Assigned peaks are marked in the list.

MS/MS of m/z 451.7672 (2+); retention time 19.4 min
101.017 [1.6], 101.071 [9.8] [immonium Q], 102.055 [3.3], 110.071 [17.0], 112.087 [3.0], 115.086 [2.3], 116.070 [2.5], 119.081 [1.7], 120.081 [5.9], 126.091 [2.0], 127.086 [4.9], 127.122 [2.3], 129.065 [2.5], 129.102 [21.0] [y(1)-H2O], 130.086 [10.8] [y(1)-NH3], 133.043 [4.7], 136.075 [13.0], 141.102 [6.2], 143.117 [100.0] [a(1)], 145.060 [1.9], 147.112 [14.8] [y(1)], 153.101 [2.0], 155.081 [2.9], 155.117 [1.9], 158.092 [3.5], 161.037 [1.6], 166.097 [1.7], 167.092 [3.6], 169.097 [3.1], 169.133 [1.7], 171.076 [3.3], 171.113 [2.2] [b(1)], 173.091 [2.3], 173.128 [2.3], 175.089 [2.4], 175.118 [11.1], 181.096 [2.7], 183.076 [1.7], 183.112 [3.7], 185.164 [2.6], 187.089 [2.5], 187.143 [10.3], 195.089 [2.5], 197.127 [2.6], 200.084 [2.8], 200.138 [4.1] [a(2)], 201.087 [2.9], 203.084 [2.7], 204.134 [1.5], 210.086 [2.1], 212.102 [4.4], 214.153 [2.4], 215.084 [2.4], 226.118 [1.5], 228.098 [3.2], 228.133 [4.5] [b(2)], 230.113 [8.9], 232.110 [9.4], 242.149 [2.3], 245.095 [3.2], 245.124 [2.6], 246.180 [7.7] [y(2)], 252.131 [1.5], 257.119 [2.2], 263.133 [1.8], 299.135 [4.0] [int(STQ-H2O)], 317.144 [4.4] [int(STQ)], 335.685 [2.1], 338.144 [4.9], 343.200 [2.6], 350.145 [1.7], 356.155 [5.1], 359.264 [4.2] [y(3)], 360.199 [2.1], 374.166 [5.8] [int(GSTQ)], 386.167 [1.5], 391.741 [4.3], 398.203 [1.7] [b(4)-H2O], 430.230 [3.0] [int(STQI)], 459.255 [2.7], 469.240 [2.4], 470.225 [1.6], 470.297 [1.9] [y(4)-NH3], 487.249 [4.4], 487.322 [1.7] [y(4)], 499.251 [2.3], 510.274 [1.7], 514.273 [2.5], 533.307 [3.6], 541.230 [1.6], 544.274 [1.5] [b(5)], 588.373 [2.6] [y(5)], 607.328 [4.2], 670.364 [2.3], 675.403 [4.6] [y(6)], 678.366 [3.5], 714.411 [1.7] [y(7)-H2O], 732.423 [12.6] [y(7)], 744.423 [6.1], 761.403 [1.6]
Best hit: (cam)-LGSTQIVK
Confidence: 0.85
Other contenders: n/a
Mods: carbamidomethylation on the N-terminus
Precursor error: -3.8 ppm
Explained intensity: 45%
Bonds covered: 7 of 7
From protein: BPI fold-containing family B member 1 (BPIFB1, Q8TDL5)

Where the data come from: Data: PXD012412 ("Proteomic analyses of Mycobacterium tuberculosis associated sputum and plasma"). Species in the dataset: Mycobacterium tuberculosis and Homo sapiens. The enzyme used for digestion was trypsin. Instrument and fragmentation method: Q Exactive, HCD.